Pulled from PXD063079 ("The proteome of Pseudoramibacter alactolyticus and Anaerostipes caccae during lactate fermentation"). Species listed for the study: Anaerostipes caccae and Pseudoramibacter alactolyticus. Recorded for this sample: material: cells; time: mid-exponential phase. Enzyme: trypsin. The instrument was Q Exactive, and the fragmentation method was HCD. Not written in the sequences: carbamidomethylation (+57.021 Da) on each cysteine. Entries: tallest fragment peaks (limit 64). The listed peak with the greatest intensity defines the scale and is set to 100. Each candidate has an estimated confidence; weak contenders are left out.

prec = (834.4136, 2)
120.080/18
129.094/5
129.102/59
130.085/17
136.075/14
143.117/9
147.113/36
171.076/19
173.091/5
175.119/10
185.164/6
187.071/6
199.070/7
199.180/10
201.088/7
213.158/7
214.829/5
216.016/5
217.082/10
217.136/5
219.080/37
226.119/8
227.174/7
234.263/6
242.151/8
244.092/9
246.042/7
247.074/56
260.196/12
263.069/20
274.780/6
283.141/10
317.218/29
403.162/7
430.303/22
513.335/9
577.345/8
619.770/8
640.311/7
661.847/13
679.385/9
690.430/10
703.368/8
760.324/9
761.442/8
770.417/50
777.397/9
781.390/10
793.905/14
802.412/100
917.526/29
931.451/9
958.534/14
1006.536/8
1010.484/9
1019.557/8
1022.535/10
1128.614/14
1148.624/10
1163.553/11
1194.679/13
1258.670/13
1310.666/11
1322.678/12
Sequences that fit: {"DMVGDKNM[+15.9949]ALM[+15.9949]LGIK": "99%"}
PTMs: oxidation on M8 and oxidation on M11
Elemental formula: C69H122N18O23S3
Calculated mass: 1666.8092 Da
Error: +2.0 ppm
Explained intensity: 48%
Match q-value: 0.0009
Observed mass: 1666.813 Da
Order not fixed by the main ion series: D1-M2, D5-K6, M8-L10
Peak identities:
129.102,y1-H2O
130.085,y1-NH3
147.113,y1
219.080,a2
247.074,b2
260.196,y2
317.218,y3
403.162,b4
430.303,y4
513.335,y5-CH4SO
577.345,y5
619.770,b11 2+
661.847,y12 2+
760.324,b7
802.412,precursor-CH4SO 2+
958.534,y9-CH4SO
1022.535,y9
1322.678,y12